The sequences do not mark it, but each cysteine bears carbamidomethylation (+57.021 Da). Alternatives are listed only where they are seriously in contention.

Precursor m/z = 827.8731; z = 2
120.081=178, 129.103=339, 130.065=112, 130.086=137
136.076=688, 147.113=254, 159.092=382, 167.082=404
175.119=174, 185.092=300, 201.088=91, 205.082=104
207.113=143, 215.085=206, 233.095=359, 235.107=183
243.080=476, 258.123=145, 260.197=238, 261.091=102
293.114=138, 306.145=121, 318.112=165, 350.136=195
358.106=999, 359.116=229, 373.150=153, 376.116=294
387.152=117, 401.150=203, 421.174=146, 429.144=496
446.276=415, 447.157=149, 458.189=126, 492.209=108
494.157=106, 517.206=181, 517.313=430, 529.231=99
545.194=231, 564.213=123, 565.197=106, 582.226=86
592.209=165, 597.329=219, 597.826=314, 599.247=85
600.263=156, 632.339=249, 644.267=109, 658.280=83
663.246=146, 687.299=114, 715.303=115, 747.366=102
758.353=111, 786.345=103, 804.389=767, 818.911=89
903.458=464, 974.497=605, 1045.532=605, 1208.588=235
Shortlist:
#1 EMDAYAAVGDDAWIK (0.99)
PTMs: none; Monoisotopic mass: 1653.7345 Da; Precursor error: -1.7 ppm; Protein: Malate dehydrogenase (M513_08209, A0A085N797)
Peak identities:
120.081=178 ?, 129.103=339 y1-H2O, 130.065=112 ?, 130.086=137 y1-NH3
136.076=688 imm. Y, 147.113=254 y1, 159.092=382 imm. W, 167.082=404 ?
175.119=174 ?, 185.092=300 ?, 201.088=91 ?, 205.082=104 ?
207.113=143 internal AY-CO, 215.085=206 ?, 233.095=359 a2, 235.107=183 internal AY
243.080=476 b2-H2O, 258.123=145 internal AW, 260.197=238 y2, 261.091=102 b2
293.114=138 ?, 306.145=121 internal AYA, 318.112=165 internal MDA, 350.136=195 internal DAY
358.106=999 b3-H2O, 359.116=229 ?, 373.150=153 internal DAW, 376.116=294 b3
387.152=117 internal VGDD, 401.150=203 ?, 421.174=146 internal DAYA, 429.144=496 b4-H2O
446.276=415 y3, 447.157=149 b4, 458.189=126 ?, 492.209=108 ?
494.157=106 ?, 517.206=181 ?, 517.313=430 y4, 529.231=99 ?
545.194=231 ?, 564.213=123 ?, 565.197=106 ?, 582.226=86 ?
592.209=165 b5-H2O, 597.329=219 ?, 597.826=314 ?, 599.247=85 ?
600.263=156 ?, 632.339=249 y5, 644.267=109 ?, 658.280=83 ?
663.246=146 b6-H2O, 687.299=114 ?, 715.303=115 ?, 747.366=102 y6
758.353=111 ?, 786.345=103 ?, 804.389=767 y7, 818.911=89 ?
903.458=464 y8, 974.497=605 y9, 1045.532=605 y10, 1208.588=235 y11

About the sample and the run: Organism: Trichuris suis. Proteins were subjected to digestion with trypsin. The peptides were measured on Q Exactive.